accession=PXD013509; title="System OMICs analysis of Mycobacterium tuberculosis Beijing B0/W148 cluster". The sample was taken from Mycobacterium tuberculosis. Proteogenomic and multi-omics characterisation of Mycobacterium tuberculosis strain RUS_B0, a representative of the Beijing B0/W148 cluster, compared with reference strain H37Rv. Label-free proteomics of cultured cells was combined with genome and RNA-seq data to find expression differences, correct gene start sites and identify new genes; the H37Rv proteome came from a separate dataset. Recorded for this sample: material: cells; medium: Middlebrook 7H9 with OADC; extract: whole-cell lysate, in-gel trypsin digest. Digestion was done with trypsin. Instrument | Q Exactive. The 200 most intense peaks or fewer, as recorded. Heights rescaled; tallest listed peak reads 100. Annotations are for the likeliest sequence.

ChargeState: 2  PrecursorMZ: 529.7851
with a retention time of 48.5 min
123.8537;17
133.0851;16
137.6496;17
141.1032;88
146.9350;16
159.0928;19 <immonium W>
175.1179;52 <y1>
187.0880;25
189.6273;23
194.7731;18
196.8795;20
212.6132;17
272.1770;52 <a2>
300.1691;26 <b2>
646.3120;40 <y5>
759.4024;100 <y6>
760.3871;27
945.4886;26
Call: IWLDQIDR [almost certain, 99%]
Mods: none | Precursor error: +0.0 ppm | Matched intensity: 48% | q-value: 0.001 | Protein: Glutamine-dependent NAD(+) synthetase (nadE, P9WJJ3) | Position in protein: 667-674 | Species: Mycobacterium tuberculosis | Order taken from the database: I1-W2, D4-D7